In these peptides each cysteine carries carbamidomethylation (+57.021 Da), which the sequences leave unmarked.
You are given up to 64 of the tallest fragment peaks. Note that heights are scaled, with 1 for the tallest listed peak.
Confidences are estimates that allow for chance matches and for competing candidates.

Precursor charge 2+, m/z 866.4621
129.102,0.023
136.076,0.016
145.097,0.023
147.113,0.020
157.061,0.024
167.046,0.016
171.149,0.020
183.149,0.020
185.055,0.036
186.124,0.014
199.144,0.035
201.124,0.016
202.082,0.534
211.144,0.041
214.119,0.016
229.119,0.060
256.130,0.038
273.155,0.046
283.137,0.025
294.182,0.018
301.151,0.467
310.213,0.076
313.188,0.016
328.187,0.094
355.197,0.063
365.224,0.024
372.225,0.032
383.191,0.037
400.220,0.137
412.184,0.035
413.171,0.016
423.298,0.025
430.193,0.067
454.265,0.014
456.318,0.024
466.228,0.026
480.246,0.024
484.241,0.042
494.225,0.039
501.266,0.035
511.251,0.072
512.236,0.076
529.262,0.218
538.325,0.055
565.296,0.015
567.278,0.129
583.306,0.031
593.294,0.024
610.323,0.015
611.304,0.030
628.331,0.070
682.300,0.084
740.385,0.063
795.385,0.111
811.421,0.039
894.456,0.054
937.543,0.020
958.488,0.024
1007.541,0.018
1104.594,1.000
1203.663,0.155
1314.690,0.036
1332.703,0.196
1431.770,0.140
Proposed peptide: SNVVEVPLVIDSDAFK
Chance of being right: 99%
Could also be: none in contention
PTMs: none; Molecular formula: C78H126N18O26; Explained intensity: 87%; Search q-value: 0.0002; Termini: one end was not made by the enzyme
Peak identities:
mz,ion
147.113,y1
294.182,y2
480.246,y4
567.278,y5
682.300,y6
795.385,y7
894.456,y8
1007.541,y9
1104.594,y10
1203.663,y11
1332.703,y12
1431.770,y13
202.082,b2
301.151,b3
400.220,b4
529.262,b5
628.331,b6
937.543,b9
129.102,y1-H2O
1314.690,y12-H2O
185.055,b2-NH3
283.137,b3-H2O
383.191,b4-NH3
511.251,b5-H2O
512.236,b5-NH3
610.323,b6-H2O
611.304,b6-NH3
273.155,a3
372.225,a4
501.266,a5
171.149,int(VV-CO)
183.149,int(PL-CO)
186.124,int(NV-CO)
199.144,int(VV)
201.124,int(VE-CO)
211.144,int(PL)
214.119,int(NV)
229.119,int(VE)
310.213,int(VPL)
313.188,int(NVV)
328.187,int(VVE)
423.298,int(PLVI)
538.325,int(PLVID)

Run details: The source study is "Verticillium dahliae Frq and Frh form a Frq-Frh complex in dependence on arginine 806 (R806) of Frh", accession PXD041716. Source species: Verticillium dahliae JR2. Peptides were generated by digestion with trypsin. Spectra from Q Exactive HF. Fragments with a clear isotope pattern were recalculated as singly charged ions.